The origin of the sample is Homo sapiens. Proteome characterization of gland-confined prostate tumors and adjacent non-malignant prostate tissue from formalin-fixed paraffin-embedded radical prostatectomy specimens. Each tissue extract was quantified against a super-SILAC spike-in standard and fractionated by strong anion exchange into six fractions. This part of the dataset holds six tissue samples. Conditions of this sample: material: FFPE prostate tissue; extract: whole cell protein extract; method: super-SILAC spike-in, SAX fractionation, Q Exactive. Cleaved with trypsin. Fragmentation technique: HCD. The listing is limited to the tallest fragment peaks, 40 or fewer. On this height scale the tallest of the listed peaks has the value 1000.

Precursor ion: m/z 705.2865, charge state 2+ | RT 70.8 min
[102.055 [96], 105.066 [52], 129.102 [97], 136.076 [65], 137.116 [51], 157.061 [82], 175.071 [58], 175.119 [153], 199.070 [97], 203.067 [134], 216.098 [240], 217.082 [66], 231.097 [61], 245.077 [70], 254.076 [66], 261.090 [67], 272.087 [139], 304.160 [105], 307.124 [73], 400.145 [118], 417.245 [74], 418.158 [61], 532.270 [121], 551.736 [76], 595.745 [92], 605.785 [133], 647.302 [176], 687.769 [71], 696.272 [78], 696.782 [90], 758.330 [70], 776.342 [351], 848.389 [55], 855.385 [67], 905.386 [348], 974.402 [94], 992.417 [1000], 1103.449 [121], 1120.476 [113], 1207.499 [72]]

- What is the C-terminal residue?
  The residue is arginine (R).

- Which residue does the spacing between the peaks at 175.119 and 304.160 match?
  They sit 129.041 apart, and that matches glutamate (E) (residue mass 129.043).

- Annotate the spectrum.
  y1: 175.119
y2: 304.160
y3: 417.245
y4: 532.270
y5: 647.302
y6: 776.342
y7: 905.386
y8: 992.417
y9: 1120.476
y10: 1207.499
b2: 203.067
b4: 418.158
y6-H2O: 758.330
y8-H2O: 974.402
y9-NH3: 1103.449
y9-H2O++: 551.736
y10-NH3++: 595.745
b3-H2O: 272.087
b4-H2O: 400.145
a2: 175.071
parent-NH3++: 696.782
SE-H2O internal: 199.070
SQ internal: 216.098
SE internal: 217.082
ED internal: 245.077
E immonium: 102.055

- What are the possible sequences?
  N(deam)SSQSEEDDIER
Certainty: 99%

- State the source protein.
  BCL2/adenovirus E1B 19 kDa protein-interacting protein 3 (BNIP3, Q12983), residues 91 to 102.

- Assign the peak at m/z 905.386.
  The peak at m/z 905.386 belongs to y7, i.e. the last 7 residues (EEDDIER), charge 1+.

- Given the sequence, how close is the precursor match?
  The deviation from the calculated m/z of 705.2868 is -0.4 ppm.